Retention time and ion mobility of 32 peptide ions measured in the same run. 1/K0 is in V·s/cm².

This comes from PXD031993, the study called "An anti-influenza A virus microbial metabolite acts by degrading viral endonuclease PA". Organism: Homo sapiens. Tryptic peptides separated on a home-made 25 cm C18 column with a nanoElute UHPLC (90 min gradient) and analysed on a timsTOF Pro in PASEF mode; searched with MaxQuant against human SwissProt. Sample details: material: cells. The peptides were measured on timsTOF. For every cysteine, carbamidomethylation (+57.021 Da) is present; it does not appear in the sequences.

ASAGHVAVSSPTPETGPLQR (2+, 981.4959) RT 25.1 min; 1/K0 = 1.156
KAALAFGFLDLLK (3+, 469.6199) RT 82.1 min; 1/K0 = 0.818
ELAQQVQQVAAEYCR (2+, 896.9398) RT 50.6 min; 1/K0 = 1.100
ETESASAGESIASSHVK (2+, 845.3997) RT 13.5 min; 1/K0 = 1.182
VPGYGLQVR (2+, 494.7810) RT 29.8 min; 1/K0 = 0.847
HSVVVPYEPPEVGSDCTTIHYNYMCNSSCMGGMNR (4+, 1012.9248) RT 52.6 min; 1/K0 = 1.139
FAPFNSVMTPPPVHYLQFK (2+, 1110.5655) RT 75.5 min; 1/K0 = 1.271
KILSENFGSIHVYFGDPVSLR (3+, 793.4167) RT 66.9 min; 1/K0 = 0.957
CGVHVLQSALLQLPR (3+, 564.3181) RT 60.8 min; 1/K0 = 0.873
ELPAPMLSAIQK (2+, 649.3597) RT 56.7 min; 1/K0 = 0.940
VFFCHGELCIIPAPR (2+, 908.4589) RT 61.6 min; 1/K0 = 1.155
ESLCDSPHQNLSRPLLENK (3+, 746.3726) RT 27.2 min; 1/K0 = 0.930
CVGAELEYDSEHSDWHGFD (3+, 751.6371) RT 51.3 min; 1/K0 = 0.947
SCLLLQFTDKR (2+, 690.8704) RT 47.8 min; 1/K0 = 1.034
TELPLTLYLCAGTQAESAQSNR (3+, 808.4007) RT 74.0 min; 1/K0 = 1.043
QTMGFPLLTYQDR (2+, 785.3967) RT 67.0 min; 1/K0 = 1.047
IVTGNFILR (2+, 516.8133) RT 48.6 min; 1/K0 = 0.867
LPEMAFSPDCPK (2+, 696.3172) RT 45.0 min; 1/K0 = 0.989
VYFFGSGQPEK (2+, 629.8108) RT 41.3 min; 1/K0 = 0.964
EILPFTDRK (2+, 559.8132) RT 33.3 min; 1/K0 = 0.897
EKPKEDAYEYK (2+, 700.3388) RT 7.3 min; 1/K0 = 0.985
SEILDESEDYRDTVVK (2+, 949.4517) RT 36.1 min; 1/K0 = 1.164
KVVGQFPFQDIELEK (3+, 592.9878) RT 58.8 min; 1/K0 = 0.824
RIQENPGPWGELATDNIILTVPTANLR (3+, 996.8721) RT 79.9 min; 1/K0 = 1.052
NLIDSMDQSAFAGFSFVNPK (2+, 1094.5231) RT 83.5 min; 1/K0 = 1.219
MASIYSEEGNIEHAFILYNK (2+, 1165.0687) RT 68.3 min; 1/K0 = 1.320
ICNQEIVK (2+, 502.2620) RT 12.9 min; 1/K0 = 0.885
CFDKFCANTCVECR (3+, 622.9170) RT 26.8 min; 1/K0 = 0.870
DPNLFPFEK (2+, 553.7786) RT 60.6 min; 1/K0 = 0.891
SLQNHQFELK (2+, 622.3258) RT 22.4 min; 1/K0 = 0.960
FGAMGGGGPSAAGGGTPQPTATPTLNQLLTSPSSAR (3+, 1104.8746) RT 68.1 min; 1/K0 = 1.075
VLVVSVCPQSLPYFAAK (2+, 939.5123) RT 74.6 min; 1/K0 = 1.151